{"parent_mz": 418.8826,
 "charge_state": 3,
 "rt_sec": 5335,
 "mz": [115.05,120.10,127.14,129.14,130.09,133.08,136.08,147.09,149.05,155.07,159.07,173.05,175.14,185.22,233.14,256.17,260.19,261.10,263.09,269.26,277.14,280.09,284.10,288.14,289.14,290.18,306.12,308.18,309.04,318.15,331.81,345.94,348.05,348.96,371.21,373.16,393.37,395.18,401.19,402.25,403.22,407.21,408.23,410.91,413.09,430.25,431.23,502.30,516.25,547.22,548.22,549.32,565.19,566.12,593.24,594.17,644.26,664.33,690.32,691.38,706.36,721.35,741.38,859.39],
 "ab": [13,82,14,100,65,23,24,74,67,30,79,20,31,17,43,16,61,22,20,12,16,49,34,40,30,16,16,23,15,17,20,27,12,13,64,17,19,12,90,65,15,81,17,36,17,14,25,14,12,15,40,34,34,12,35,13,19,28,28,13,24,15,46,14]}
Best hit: C[+57.0215]FKEPWFLK, 99%
Formula: C62H87N13O13S | Calculated monoisotopic mass: 1253.6267 Da | Mass error: -0.6 ppm | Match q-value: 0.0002 | Measured neutral mass: 1253.626 Da | Order not fixed by the main ion series: K3-E4
Ions assigned: 147.09 y1 +K; 260.19 y2 +L; 407.21 y3 +F; 593.24 y4 +W; 690.32 y5 +P; 345.94 y5^2; 548.22 y8^2 +FKE; 308.18 b2 +C[+57.0215]F; 565.19 b4 +KE; 331.81 b5^2 +P; 129.14 y1-18; 547.22 b4-18; 644.26 b5-18; 133.08 a1; 280.09 a2; 413.09 precursor-18^3; 120.10 imm(F); 159.07 imm(W); 408.23 y3 13C; 566.12 b4 13C; 594.17 y4 13C; 691.38 y5 13C

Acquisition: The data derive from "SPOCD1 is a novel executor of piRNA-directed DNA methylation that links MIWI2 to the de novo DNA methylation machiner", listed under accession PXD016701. The sample was obtained from Mus musculus. The study asks how the piRNA-guided protein MIWI2 directs de novo DNA methylation of young transposable elements in male foetal germ cells. Anti-HA affinity purifications from foetal testes of mice carrying HA-tagged SPOCD1 were compared with the same purification from wild-type testes to find SPOCD1-associated proteins, with lysates treated with benzonase. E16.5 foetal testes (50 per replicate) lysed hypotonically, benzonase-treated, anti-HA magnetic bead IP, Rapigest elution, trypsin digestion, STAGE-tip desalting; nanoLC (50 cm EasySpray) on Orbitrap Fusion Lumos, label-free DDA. Experimental condition: material: foetal testis; time: embryonic day 16.5; genotype: Spocd1 HA-tagged (Spocd1HA/+); treatment: benzonase; extract: anti-HA immunoprecipitation. The digestion used trypsin. Acquisition: HCD on Orbitrap Fusion Lumos. Fragment m/z values are accurate only to about 0.5.